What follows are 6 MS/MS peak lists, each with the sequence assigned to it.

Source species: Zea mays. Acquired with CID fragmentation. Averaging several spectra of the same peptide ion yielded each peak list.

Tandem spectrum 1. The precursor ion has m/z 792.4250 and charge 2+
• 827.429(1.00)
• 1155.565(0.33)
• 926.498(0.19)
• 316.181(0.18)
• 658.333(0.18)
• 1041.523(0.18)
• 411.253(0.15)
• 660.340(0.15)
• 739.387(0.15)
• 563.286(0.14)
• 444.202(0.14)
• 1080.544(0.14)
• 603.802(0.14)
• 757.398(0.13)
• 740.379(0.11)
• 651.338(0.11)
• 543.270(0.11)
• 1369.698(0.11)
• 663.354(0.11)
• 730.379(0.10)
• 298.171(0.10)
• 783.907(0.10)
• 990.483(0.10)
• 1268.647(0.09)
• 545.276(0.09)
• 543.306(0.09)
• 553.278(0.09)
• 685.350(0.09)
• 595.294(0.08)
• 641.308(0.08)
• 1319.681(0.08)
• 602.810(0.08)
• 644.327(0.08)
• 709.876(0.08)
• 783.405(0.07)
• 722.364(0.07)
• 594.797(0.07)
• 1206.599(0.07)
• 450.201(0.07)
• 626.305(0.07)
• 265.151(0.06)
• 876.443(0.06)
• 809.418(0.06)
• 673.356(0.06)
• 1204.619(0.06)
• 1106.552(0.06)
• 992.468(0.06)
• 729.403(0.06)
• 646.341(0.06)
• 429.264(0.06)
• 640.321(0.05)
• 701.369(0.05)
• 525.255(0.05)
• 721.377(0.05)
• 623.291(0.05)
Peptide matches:
- TITLNDVPGHGTIVF (confidence 99%)
Modified residues: none
Chemical formula: C72H114N18O22
Intensity explained: 80%
Cleavages seen: 12 of 14
Fragment assignments: 265.151: y2; 298.171: b3-18; 316.181: b3; 411.253: b4-18; 429.264: b4; 444.202: int(TLND); 450.201: int(PGHGT); 543.306: b5; 553.278: b11^2+; 563.286: int(PGHGTI); 594.797: b12-18^2+; 595.294: b12-17^2+; 603.802: b12^2+; 640.321: b6-18; 641.308: b6-17; 651.338: b13-18^2+; 658.333: b6; 660.340: b13^2+; 673.356: y6; 685.350: y13^2+; 701.369: b14-17^2+; 709.876: b14^2+; 729.403: a7; 730.379: y7; 739.387: b7-18; 740.379: b7-17; 757.398: b7; 783.405: precursor-18^2+; 783.907: precursor-17^2+; 809.418: y8-18; 827.429: y8; 926.498: y9; 1041.523: y10; 1155.565: y11; 1206.599: b12; 1268.647: y12; 1319.681: b13; 1369.698: y13

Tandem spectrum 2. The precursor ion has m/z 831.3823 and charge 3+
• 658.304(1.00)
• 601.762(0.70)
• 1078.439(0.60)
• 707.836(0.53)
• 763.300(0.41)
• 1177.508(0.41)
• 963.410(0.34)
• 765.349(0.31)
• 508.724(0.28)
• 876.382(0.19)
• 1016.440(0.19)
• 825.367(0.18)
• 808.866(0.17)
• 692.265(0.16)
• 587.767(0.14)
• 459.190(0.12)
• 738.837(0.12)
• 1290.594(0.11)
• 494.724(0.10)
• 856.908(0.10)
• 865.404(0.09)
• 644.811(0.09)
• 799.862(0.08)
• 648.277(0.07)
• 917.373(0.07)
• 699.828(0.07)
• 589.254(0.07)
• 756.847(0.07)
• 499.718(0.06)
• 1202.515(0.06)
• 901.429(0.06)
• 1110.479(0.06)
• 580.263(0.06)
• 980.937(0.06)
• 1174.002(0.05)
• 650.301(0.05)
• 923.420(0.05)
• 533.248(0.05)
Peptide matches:
- SDNHHTPQVWLVDSIDDEEQK (confidence 99%)
Modified residues: none
Chemical formula: C106H158N30O40
Intensity explained: 87%
Cleavages seen: 11 of 20
Fragment assignments: 459.190: b8^2+; 499.718: b9-18^2+; 508.724: b9^2+; 533.248: y4; 589.254: y10^2+; 601.762: b10^2+; 648.277: y5; 658.304: b11^2+; 692.265: b6; 707.836: b12^2+; 738.837: y12^2+; 763.300: y6; 765.349: b13^2+; 799.862: b14-18^2+; 808.866: b14^2+; 825.367: precursor-18^3+; 865.404: b15^2+; 876.382: y7; 917.373: b8; 963.410: y8; 1016.440: b9; 1078.439: y9; 1177.508: y10; 1202.515: b10; 1290.594: y11

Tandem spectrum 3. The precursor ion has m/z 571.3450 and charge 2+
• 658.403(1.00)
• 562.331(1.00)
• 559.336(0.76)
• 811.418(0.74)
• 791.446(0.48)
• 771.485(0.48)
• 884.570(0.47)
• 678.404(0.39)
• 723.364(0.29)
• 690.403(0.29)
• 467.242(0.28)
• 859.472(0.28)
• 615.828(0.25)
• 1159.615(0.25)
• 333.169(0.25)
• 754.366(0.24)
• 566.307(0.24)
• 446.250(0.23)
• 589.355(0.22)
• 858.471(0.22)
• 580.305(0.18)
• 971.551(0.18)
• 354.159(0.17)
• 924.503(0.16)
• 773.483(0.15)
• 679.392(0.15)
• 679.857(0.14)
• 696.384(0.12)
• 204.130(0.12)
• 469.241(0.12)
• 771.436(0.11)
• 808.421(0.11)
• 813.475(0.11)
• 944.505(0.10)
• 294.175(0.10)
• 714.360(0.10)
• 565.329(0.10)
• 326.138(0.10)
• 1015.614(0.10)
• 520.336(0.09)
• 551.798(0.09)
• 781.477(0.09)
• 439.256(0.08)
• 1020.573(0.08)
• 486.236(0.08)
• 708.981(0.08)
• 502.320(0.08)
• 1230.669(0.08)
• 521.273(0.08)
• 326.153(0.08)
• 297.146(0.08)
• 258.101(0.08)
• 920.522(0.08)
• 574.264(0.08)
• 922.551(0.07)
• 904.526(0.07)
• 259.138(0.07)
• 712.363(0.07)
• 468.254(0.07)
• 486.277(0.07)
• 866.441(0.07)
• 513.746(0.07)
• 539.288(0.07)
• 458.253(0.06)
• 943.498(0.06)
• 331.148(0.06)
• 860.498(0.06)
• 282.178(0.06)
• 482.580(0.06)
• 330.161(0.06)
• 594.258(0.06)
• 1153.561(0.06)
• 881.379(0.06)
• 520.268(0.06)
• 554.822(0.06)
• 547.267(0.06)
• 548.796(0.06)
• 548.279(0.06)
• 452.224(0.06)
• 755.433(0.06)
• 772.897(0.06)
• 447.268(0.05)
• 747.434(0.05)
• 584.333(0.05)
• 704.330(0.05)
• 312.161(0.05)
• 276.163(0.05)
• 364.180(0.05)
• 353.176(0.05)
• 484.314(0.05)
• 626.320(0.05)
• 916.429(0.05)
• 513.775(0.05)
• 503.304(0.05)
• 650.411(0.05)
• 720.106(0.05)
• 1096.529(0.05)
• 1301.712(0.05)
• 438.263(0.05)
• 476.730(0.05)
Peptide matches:
- QEILVLIEGK (confidence 99%)
Modified residues: none
Chemical formula: C52H92N12O16
Intensity explained: 40%
Cleavages seen: 7 of 9
Fragment assignments: 204.130: y2; 258.101: b2; 333.169: y3; 353.176: b3-18; 354.159: b3-17; 446.250: y4; 467.242: b4-17; 559.336: y5; 562.331: precursor-18^2+; 565.329: b5-18; 566.307: b5-17; 658.403: y6; 678.404: b6-18; 679.392: b6-17; 771.485: y7; 884.570: y8; 920.522: b8-18

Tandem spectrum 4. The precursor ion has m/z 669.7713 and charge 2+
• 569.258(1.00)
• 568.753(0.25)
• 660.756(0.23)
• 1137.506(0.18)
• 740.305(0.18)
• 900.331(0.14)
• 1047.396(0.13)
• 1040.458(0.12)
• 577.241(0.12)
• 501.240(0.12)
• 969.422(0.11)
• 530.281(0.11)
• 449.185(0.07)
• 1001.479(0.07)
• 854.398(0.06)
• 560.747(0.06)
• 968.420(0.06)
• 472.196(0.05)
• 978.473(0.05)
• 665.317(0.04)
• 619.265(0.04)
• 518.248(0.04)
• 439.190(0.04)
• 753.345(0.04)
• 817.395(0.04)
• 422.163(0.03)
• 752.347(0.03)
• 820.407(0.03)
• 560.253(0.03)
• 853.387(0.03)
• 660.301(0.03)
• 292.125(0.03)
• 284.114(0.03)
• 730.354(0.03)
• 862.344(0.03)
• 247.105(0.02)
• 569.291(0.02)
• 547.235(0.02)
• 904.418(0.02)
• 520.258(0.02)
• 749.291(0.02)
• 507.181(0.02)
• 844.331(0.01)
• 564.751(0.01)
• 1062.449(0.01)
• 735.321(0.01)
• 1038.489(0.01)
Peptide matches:
- QYFC(+57.02)YQC(+57.02)NR (confidence 99%)
Modified residues: carbamidomethylation on C4 and carbamidomethylation on C7
Chemical formula: C57H79N17O17S2
Intensity explained: 25%
Cleavages seen: 5 of 8
Fragment assignments: 292.125: b2; 422.163: b3-17; 439.190: b3; 449.185: y3; 577.241: y4; 660.756: precursor-18^2+; 740.305: y5; 900.331: y6; 1047.396: y7

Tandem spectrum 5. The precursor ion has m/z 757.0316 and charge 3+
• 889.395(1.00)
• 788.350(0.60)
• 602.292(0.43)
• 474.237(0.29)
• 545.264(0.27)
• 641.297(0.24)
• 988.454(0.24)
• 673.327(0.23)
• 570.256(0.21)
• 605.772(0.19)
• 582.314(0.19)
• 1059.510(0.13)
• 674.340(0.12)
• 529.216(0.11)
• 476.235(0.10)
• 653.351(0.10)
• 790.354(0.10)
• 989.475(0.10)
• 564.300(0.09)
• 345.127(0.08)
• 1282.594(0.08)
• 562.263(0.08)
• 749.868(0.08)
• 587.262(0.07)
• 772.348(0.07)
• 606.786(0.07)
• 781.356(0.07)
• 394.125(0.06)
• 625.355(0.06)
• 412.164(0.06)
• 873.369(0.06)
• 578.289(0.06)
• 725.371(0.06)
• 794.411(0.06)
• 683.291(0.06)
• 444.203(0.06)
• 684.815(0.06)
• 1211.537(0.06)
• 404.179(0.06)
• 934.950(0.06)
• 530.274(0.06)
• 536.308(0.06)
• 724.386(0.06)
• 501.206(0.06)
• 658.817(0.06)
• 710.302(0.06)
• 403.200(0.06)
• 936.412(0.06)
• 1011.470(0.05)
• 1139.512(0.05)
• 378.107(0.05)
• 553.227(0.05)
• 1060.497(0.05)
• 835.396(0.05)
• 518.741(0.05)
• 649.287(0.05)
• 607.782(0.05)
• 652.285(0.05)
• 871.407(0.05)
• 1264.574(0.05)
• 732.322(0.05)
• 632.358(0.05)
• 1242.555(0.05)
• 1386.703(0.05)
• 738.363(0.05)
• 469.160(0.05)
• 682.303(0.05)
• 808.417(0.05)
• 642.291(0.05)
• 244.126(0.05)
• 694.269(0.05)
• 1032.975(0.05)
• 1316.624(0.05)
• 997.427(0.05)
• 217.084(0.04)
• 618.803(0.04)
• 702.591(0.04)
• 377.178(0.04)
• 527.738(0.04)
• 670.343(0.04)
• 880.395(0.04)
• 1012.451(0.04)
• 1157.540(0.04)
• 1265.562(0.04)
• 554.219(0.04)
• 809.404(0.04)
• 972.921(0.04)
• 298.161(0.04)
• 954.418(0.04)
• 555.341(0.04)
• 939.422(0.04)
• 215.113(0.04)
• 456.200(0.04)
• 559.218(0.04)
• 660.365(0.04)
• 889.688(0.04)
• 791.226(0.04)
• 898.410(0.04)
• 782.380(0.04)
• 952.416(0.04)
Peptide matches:
- SVGPAAVAEGDGAGAAVTDAGAAGGGGR (confidence 99%)
Modified residues: none
Chemical formula: C91H149N31O37
Intensity explained: 48%
Cleavages seen: 16 of 27
Fragment assignments: 215.113: y2-17; 244.126: b3; 403.200: y5; 474.237: y6; 545.264: y7; 564.300: b7-18; 582.314: b7; 602.292: y8; 625.355: a8; 653.351: b8; 673.327: y9; 674.340: y9 isotope; 782.380: b9; 788.350: y10; 871.407: y11-18; 889.395: y11; 936.412: b11-18; 954.418: b11; 988.454: y12; 1011.470: b12; 1032.975: y26-18^2+; 1059.510: y13; 1060.497: y13 isotope; 1139.512: b14

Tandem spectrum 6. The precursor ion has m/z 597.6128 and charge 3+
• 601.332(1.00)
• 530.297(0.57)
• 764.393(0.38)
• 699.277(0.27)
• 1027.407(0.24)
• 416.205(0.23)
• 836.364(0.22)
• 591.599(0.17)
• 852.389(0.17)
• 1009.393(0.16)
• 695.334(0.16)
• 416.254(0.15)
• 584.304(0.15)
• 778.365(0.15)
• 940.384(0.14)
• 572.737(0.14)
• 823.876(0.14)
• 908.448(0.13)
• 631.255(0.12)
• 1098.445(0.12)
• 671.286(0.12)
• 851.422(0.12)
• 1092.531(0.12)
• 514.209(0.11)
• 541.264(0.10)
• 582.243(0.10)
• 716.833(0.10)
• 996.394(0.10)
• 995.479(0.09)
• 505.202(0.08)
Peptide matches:
- SGSQMHAPSGSYANIQR (confidence 99%)
Modified residues: none
Chemical formula: C73H115N25O26S
Intensity explained: 76%
Cleavages seen: 10 of 16
Fragment assignments: 416.254: y3; 505.202: b11-18^2+; 514.209: b11^2+; 530.297: y4; 584.304: y5-17; 591.599: precursor-18^3+; 601.332: y5; 631.255: b13^2+; 671.286: a7; 699.277: b7; 764.393: y6; 823.876: y15^2+; 851.422: y7; 852.389: y16^2+; 908.448: y8; 940.384: b10; 995.479: y9; 1009.393: b11-18; 1027.407: b11; 1092.531: y10